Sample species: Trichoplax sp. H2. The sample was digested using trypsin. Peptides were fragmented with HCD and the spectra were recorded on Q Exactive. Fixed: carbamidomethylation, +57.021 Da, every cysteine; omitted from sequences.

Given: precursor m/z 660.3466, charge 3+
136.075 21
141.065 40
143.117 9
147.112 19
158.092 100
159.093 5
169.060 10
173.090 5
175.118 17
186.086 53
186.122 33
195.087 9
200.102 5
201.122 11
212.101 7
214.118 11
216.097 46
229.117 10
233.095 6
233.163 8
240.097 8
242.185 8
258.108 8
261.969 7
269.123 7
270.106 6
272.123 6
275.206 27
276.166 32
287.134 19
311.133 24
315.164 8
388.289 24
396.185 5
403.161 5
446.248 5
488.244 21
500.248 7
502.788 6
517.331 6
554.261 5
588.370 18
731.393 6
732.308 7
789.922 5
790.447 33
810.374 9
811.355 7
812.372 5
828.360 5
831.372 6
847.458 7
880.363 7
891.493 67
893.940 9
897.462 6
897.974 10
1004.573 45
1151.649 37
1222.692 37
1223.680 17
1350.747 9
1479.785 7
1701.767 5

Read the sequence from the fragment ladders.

The precursor is at m/z 660.3466, its charge is 3+, and its neutral mass is 1978.018 Da.

y ladder, read from the C-terminal end, beginning with water plus a proton (19.018):
y1 147.112: +128.094 = K
y2 275.206: +128.094 = K
y3 388.289: +113.083 = L/I
y4 517.331: +129.042 = E
y5 588.370: +71.039 = A
y7 790.447: +202.077 = a gap that could be A + M, or D + S, or T + T
y8 891.493: +101.046 = T
y9 1004.573: +113.080 = L/I
y10 1151.649: +147.076 = F
y11 1222.692: +71.043 = A
y12 1350.747: +128.055 = Q
y13 1479.785: +129.038 = E
From the last y ion to the intact peptide (MH+): 499.24 = residues not identified by this step

Stepping through the b ions from the N-terminus, beginning from a proton (1.007):
b2 186.086: +185.079 = a gap that could be A + N, or G + Q
b3 287.134: +101.048 = T
b5 500.248: +213.114 = a gap that could be G + R, or N + V

These singly charged ions give only part of the sequence: <gap 185.079>T<gap 213.114>EQAFLT<gap 202.077>AELKK. L is written for L/I.

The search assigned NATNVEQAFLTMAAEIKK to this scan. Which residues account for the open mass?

- NA: calculated 185.080, observed 185.079
- NV: calculated 213.111, observed 213.114
- MA: calculated 202.078, observed 202.077
Peptide mass: 1978.019 Da (calculated).

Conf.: 0.99
What each peak is:
- y(1), 147.112
- a(2), 158.092
- a(2) M+1, 159.093
- b(2)-NH3, 169.060
- int AT, 173.090
- b(2), 186.086
- int NV-CO, 186.122
- int QA, 200.102
- int VE-CO, 201.122
- int NV, 214.118
- int TN, 216.097
- int VE, 229.117
- int TM, 233.095
- int EQ-H2O, 240.097
- int IK, 242.185
- int EQ, 258.108
- b(3)-H2O, 269.123
- b(3)-NH3, 270.106
- int AAE, 272.123
- y(2), 275.206
- b(3), 287.134
- int TNV, 315.164
- y(3), 388.289
- int MAAE, 403.161
- y(8)²⁺, 446.248
- b(5), 500.248
- y(9)²⁺, 502.788
- y(4), 517.331
- y(5), 588.370
- y(13)-H2O²⁺, 731.393
- y(14)²⁺, 789.922
- y(7), 790.447
- b(8)-H2O, 810.374
- b(8)-NH3, 811.355
- y(8), 891.493
- y(16)²⁺, 897.462
- y(9), 1004.573
- y(10), 1151.649
- y(11), 1222.692
- y(12), 1350.747
- y(13), 1479.785